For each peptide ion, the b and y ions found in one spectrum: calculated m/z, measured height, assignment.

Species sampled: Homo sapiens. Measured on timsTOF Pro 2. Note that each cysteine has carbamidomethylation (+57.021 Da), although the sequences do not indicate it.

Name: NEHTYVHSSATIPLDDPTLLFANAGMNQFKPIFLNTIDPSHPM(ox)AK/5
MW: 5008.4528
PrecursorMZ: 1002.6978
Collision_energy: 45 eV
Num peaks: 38
381.152 572 b3
441.199 444 b7++
462.238 710 y4
506.250 505 y9++
556.774 721 y10++
563.749 583 b10++
614.273 899 b11++
645.263 200 b5
670.815 444 b12++
686.329 311 y6
719.341 522 b13++
743.872 350 y13++
744.331 455 b6
783.382 283 y7
800.414 244 y14++
833.397 333 b15++
848.940 516 y15++
890.910 533 b16++
898.409 283 y8
912.987 333 y16++
968.422 477 b8
989.961 999 b18++
1011.493 311 y9
1050.551 339 y18++
1103.045 599 b20++
1107.572 350 y19++
1112.541 111 y10
1173.093 633 y20++
1201.603 383 y21++
1212.098 566 b22++
1226.583 339 y11
1227.539 278 b11
1237.122 427 y22++
1294.143 477 y23++
1329.662 183 y24++
1340.623 344 b12
1403.196 155 y25++
1455.690 455 b27++

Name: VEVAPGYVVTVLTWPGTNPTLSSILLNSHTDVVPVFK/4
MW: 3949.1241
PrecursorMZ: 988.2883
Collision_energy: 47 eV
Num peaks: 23
197.128 57 y3++
229.118 557 b2
294.181 828 y2
328.187 778 b3
399.224 619 b4
490.302 316 y4
553.298 455 b6
589.371 480 y5
716.361 405 b7
815.430 519 b8
904.514 443 y8
914.498 360 b9
1015.546 436 b10
1034.078 443 y19++
1114.614 171 b11
1141.623 398 y21++
1170.134 999 y22++
1218.660 961 y23++
1227.698 341 b12
1242.648 303 y11
1311.700 474 y24++
1328.746 126 b13
1468.816 348 y13

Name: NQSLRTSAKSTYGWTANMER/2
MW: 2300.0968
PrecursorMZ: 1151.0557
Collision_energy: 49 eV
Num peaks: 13
304.162 435 y2
435.202 538 y3
549.245 512 y4
620.282 999 y5
721.330 734 y6
787.406 77 b7
907.409 470 y7
964.431 435 y8
986.538 393 b9
1127.494 273 y9
1228.542 299 y10
1315.574 282 y11
1580.782 239 b14

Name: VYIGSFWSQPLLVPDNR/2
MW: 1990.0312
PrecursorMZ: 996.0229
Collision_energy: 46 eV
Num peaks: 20
263.139 421 b2
289.162 287 y2
404.189 205 y3
501.242 999 y4
520.277 358 b5
600.310 205 y5
667.345 283 b6
713.394 205 y6
853.424 67 b7
923.531 779 y8
940.456 32 b8
1051.589 145 y9
1068.515 191 b9
1138.621 142 y10
1278.652 39 b11
1324.701 85 y11
1391.736 152 b12
1471.769 216 y12
1490.804 142 b13
1558.801 230 y13

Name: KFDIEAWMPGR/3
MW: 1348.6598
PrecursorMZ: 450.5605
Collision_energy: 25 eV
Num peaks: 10
329.193 470 y3
391.198 317 b3
460.234 488 y4
504.282 570 b4
633.324 417 b5
646.313 511 y5
704.361 999 b6
717.350 341 y6
890.441 376 b7
1021.481 341 b8

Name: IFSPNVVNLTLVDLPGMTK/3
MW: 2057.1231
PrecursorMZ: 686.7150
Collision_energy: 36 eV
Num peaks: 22
248.160 526 y2
261.160 282 b2
348.192 290 b3
379.201 178 y3
430.731 37 y8++
436.222 137 y4
533.275 999 y5
559.287 655 b5
646.359 498 y6
658.356 514 b6
757.424 357 b7
761.386 676 y7
807.450 270 y15++
855.977 187 y16++
860.455 531 y8
871.467 352 b8
973.539 477 y9
984.551 166 b9
1074.586 299 y10
1085.599 162 b10
1198.683 286 b11
1301.713 249 y12

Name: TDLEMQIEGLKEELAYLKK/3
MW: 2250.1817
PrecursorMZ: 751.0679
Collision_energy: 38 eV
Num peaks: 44
217.082 70 b2
275.208 44 y2
330.166 56 b3
388.292 50 y3
432.763 22 y7++
459.209 315 b4
497.284 20 y8++
551.355 100 y4
561.332 63 y9++
590.249 120 b5
617.874 35 y10++
622.392 37 y5
646.385 94 y11++
694.342 2 b12++
710.906 132 y12++
718.308 64 b6
735.476 50 y6
758.864 28 b13++
767.448 113 y13++
815.406 29 b14++
831.392 67 b7
831.477 367 y14++
850.924 22 b15++
864.519 51 y7
896.997 999 y15++
932.456 5 b16++
960.434 31 b8
961.519 687 y16++
988.998 12 b17++
993.562 96 y8
1017.456 24 b9
1018.061 555 y17++
1053.045 23 b18++
1075.574 185 y18++
1121.656 44 y9
1130.540 29 b10
1234.741 28 y10
1258.635 10 b11
1291.762 45 y11
1387.677 9 b12
1420.805 49 y12
1516.720 9 b13
1533.889 3 y13
1629.804 6 b14

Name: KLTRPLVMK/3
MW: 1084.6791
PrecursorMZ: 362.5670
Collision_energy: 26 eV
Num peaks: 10
278.153 896 y2
355.240 999 b6++
470.294 775 b8++
479.299 890 y8++
499.335 408 b4
587.359 258 y5
709.472 293 b6
743.460 121 y6
808.540 482 b7
844.507 568 y7